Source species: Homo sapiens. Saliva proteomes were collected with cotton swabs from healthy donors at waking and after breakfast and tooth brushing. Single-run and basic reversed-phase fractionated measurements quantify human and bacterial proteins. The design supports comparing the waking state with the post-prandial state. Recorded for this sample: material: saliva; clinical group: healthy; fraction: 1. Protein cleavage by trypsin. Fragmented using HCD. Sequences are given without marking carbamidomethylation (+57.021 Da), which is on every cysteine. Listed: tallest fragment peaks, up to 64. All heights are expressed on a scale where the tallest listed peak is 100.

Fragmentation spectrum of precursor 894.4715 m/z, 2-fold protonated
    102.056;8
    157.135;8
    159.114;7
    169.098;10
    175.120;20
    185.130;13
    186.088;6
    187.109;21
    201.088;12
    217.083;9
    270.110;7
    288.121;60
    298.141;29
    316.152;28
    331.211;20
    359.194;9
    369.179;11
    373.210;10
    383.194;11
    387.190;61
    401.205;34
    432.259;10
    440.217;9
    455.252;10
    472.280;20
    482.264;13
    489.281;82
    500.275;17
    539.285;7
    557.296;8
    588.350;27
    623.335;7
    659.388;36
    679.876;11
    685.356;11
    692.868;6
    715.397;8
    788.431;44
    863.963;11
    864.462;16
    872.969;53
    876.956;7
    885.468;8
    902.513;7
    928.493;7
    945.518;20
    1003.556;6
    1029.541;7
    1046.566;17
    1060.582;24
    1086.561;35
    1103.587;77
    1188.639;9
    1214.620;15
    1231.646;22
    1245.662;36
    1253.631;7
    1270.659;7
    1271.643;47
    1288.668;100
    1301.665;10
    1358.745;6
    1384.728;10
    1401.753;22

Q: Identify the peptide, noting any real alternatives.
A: VSEALGQGTR(+0.98)EAVGTGVR
Conf.: 99%

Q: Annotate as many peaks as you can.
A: y13 1288.668, y5 489.281, y11 1103.587, b4 387.190, int. SEA 288.121, y13-17 1271.643, y8 788.431, y7 659.388, y11-17 1086.561, int. SEAL 401.205, b3-18 298.141, b3 316.152, y6 588.350, y12 1231.646, y14 1401.753, b2 187.109, y3 331.211, a5 472.280, y1 175.120, y9 945.518, y10 1046.566, b5 500.275, y12-17 1214.620, b5-18 482.264, int. AL 185.130, int. EA 201.088, b7 685.356, b4-18 369.179, y4 432.259, y14-17 1384.728, b2-18 169.098, int. SE 217.083, a4 359.194, int. AL-28 157.135, E immonium 102.056, prec-18(2+) 885.468, b6 557.296, y9-17 928.493, int. SEA-18 270.110, y13-18 1270.659, b6-18 539.285, y10-17 1029.541, a2 159.114, int. GQ 186.088, y14-17(2+) 692.868

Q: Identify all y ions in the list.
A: y1, y3, y4, y5, y6, y7, y8, y9, y10, y11, y12, y13 and y14.